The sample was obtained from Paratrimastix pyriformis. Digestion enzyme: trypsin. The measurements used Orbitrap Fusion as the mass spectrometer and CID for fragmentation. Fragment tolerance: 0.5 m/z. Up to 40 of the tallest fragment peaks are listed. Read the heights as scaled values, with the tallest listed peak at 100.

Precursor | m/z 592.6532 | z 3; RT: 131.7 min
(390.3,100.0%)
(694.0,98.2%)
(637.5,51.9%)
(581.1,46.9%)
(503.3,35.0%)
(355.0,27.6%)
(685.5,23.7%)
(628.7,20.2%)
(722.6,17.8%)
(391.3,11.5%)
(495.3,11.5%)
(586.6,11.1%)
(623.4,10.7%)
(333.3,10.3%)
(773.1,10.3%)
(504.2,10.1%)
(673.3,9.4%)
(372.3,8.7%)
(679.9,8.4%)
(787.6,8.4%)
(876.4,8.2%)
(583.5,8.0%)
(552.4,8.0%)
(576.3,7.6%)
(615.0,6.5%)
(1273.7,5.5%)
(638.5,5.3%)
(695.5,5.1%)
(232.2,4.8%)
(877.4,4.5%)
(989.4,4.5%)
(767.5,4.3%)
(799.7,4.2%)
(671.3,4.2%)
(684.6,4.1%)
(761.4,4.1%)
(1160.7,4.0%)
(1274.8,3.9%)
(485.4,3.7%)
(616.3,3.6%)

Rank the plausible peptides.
{"SHFYLLDINGLLGTGR": "high"}

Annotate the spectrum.
232.2 = y2, 333.3 = y3, 372.3 = b3, 390.3 = y4, 391.3 = y4+i, 485.4 = y5-H2O, 495.3 = b8(2+), 503.3 = y5, 504.2 = y5+i, 552.4 = b9(2+), 581.1 = b10(2+), 616.3 = y6, 628.7 = b11-H2O(2+) or b11-NH3(2+), 637.5 = b11(2+), 673.3 = y7, 694.0 = b12(2+), 722.6 = b13(2+), 761.4 = b6, 767.5 = y14-H2O(2+), 773.1 = b14(2+), 787.6 = y8, 876.4 = b7, 877.4 = b7+i, 989.4 = b8, 1160.7 = b10, 1273.7 = b11, 1274.8 = b11+i

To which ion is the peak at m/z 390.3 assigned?
That peak, m/z 390.3, is y4: the last 4 residues (GTGR), charge 1+.